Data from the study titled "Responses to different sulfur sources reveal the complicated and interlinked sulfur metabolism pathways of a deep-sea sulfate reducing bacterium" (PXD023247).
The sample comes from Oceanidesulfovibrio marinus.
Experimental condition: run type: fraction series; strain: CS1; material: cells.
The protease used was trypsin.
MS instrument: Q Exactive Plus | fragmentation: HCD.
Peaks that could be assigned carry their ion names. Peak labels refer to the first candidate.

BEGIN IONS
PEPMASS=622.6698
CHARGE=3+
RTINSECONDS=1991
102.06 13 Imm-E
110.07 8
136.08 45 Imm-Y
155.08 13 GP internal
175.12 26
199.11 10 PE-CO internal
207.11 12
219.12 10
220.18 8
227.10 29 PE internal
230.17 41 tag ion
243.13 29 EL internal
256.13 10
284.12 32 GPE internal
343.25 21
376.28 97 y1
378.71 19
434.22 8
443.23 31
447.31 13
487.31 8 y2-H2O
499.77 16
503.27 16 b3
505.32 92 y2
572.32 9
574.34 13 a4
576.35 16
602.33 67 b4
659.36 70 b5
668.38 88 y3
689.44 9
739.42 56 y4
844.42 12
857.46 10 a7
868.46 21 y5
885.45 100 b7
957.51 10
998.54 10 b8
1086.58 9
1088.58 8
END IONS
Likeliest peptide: [+229.1629]-ESGVGPELEAYEK[+229.1629] - high, 99%
Mods: a TMT 6/10/11-plex tag on the N-terminus and a TMT 6/10/11-plex tag on K13; Chemical formula: C77[13C]8H134N16[15N]2O28; Calculated monoisotopic mass: 1864.9824 Da; Precursor error: +2.8 ppm; Explained intensity: 77%; Bonds covered: 9 of 12; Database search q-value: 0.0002; Source protein: Glucose-6-phosphate 1-dehydrogenase (zwf, A0A6P1ZBF2); Protein positions: 443-455; Observed mass: 1864.988 Da; Order not shown by the fragments: E1-G3, P6-E7